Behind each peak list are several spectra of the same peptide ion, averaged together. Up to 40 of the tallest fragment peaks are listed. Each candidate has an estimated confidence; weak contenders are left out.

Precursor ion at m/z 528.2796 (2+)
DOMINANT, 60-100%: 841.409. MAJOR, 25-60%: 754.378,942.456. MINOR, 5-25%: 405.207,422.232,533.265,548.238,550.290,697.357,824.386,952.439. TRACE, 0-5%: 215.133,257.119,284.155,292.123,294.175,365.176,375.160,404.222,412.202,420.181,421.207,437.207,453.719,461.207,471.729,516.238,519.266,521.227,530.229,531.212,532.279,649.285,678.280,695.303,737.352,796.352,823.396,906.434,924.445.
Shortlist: {"LTSGFQQFK": "99%"}
Matched intensity: 85%; Residues the ladder does not order: F8-K9
Fragment annotation: y2 (294.175), y3 (422.232), y4 (550.290), y5 (697.357), y6 (754.378), y7 (841.409), y7++ (421.207), y8 (942.456), y8++ (471.729), b2 (215.133), y3-H2O (404.222), y3-NH3 (405.207), y4-H2O (532.279), y4-NH3 (533.265), y6-NH3 (737.352), y7-H2O (823.396), y7-NH3 (824.386), y7-H2O++ (412.202), y8-H2O (924.445), b3-H2O (284.155), precursor-H2O++ (519.266), internal QQ (257.119), internal SGF (292.123), internal SGFQ (420.181), internal GFQQ (461.207)

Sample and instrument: Taxonomy: Zea mays. Fragmentation technique: CID.